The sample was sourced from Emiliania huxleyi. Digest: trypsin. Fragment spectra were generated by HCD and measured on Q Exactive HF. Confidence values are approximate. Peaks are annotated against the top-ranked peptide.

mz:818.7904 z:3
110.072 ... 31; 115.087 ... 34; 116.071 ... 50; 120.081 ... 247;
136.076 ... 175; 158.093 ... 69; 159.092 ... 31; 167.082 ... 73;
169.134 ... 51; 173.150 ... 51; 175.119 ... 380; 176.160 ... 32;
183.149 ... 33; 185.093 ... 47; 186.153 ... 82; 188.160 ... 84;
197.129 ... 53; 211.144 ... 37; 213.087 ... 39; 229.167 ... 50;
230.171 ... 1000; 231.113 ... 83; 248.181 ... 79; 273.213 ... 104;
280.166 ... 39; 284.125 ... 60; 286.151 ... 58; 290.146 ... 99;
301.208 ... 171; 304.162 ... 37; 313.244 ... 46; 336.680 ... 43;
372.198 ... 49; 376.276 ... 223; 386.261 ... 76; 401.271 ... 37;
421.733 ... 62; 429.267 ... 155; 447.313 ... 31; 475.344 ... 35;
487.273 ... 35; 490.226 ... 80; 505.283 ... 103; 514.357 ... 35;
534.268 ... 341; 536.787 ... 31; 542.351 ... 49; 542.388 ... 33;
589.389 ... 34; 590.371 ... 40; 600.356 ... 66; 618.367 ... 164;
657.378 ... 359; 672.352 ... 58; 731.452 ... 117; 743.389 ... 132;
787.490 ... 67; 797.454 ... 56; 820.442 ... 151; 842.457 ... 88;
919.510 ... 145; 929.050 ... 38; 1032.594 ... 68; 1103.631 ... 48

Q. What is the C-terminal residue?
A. R (arginine).

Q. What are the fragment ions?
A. 120.08 = immonium F, 136.08 = immonium Y, 158.09 = y1-NH3, 175.12 = y1, 230.17 = intact tag, 273.21 = a1, 284.13 = int. PAD, 286.15 = y2-H2O, 301.21 = b1, 304.16 = y2, 401.27 = a2, 429.27 = b2, 514.36 = a3, 534.27 = y4-CH4SO, 542.35 = b3, 542.39 = int. ALK[TMT6plex], 657.38 = b4, 787.49 = b10++, 797.45 = p-CH4SO+++, 820.44 = b5, 919.51 = b6, 929.05 = b13++, 1032.59 = b7, 1103.63 = b8

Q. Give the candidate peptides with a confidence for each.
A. [TMT6plex]-AQLDYVLALK[TMT6plex]PADFM[Oxidation]ER
Estimated probability: 99%